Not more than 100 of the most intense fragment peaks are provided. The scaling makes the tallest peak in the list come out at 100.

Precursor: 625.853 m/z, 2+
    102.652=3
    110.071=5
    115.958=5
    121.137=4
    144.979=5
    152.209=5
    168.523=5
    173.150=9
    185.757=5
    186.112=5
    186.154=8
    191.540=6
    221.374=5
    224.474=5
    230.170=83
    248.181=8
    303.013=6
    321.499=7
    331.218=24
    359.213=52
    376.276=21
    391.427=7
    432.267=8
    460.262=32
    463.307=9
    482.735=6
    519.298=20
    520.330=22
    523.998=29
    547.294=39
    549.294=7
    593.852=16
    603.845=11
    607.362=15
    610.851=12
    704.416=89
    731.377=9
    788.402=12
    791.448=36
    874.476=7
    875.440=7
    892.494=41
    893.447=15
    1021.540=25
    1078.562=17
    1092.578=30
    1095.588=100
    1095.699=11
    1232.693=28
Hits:
#1 (tmt)-ETSPSGSK(tmt) [99%]
Mods: a TMT 6/10/11-plex tag on the N-terminus and a TMT 6/10/11-plex tag on K8; Molecular formula: C47[13C]8H93N11[15N]2O19; Calculated monoisotopic mass: 1249.6920 Da; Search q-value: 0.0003; Measured neutral mass: 1249.691 Da; Residues the ladder does not order: none
Marked peaks: 376.276 (y1), 463.307 (y2), 520.330 (y3), 607.362 (y4), 704.416 (y5), 791.448 (y6), 892.494 (y7), 359.213 (b1), 460.262 (b2), 547.294 (b3), 731.377 (b5), 788.402 (b6), 875.440 (b7), 331.218 (a1), 432.267 (a2), 519.298 (a3), 230.170 (whole tag)

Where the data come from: The sample comes from Canis lupus familiaris. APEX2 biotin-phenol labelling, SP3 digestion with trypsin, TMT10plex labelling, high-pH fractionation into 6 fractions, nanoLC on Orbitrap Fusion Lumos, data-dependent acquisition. Sample details: strain: MDCK-II. Digestion was done with trypsin. The mass spectrometer used for acquisition was Orbitrap Fusion Lumos.